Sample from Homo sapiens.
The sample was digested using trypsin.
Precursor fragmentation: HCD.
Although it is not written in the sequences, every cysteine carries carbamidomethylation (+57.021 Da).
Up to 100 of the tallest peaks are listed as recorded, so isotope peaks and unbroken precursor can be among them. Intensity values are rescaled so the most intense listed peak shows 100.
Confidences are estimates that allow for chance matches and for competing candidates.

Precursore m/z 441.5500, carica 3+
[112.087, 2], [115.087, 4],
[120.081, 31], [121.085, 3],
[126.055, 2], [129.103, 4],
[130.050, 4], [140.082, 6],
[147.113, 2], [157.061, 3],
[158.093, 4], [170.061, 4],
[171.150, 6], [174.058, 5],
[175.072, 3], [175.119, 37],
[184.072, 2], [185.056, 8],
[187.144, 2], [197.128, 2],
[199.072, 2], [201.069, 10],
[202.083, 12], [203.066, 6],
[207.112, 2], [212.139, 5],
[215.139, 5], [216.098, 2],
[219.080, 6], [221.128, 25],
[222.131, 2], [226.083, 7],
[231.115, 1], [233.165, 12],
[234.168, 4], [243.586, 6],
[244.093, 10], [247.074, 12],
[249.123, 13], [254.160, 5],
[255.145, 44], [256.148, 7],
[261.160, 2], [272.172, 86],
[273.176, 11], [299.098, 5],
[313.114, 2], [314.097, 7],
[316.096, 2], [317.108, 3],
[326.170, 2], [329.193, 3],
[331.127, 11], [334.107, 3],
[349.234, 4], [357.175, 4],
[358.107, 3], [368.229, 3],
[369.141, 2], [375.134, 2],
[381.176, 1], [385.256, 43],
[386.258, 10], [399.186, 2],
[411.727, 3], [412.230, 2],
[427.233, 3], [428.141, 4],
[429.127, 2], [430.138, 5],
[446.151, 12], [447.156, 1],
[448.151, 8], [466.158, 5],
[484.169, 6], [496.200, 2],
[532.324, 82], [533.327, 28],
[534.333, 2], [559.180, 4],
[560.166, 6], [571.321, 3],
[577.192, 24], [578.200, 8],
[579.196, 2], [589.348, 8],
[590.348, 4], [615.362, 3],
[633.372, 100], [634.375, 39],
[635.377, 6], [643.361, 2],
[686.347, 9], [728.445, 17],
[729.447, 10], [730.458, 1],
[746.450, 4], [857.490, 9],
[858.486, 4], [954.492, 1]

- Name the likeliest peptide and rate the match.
    MDSNELTFIPR - 99%

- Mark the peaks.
  175.119,y1
272.172,y2
385.256,y3
532.324,y4
633.372,y5
746.450,y6
247.074,b2
334.107,b3
448.151,b4
577.192,b5
158.093,y1-NH3
254.160,y2-H2O
255.145,y2-NH3
368.229,y3-NH3
615.362,y5-H2O
728.445,y6-H2O
857.490,y7-H2O
316.096,b3-H2O
430.138,b4-H2O
559.180,b5-H2O
560.166,b5-NH3
219.080,a2
175.072,internal-DS-CO
184.072,internal-SN-H2O
185.056,internal-DS-H2O
187.144,internal-LT-CO
197.128,internal-LT-H2O
202.083,internal-SN
203.066,internal-DS
215.139,internal-LT
216.098,internal-NE-CO
221.128,internal-TF-CO
226.083,internal-NE-H2O
233.165,internal-FI-CO
244.093,internal-NE
249.123,internal-TF
261.160,internal-FI
299.098,internal-DSN-H2O
313.114,internal-SNE-H2O
317.108,internal-DSN
331.127,internal-SNE
357.175,internal-NEL
446.151,internal-DSNE
112.087,imm(R-NH3)
120.081,imm(F)
121.085,imm(F) 13C
222.131,internal-TF-CO 13C
234.168,internal-FI-CO 13C
256.148,y2-NH3 13C
273.176,y2 13C
386.258,y3 13C
447.156,internal-DSNE 13C
533.327,y4 13C
534.333,y4 13C2
578.200,b5 13C
634.375,y5 13C
635.377,y5 13C2
729.447,y6-H2O 13C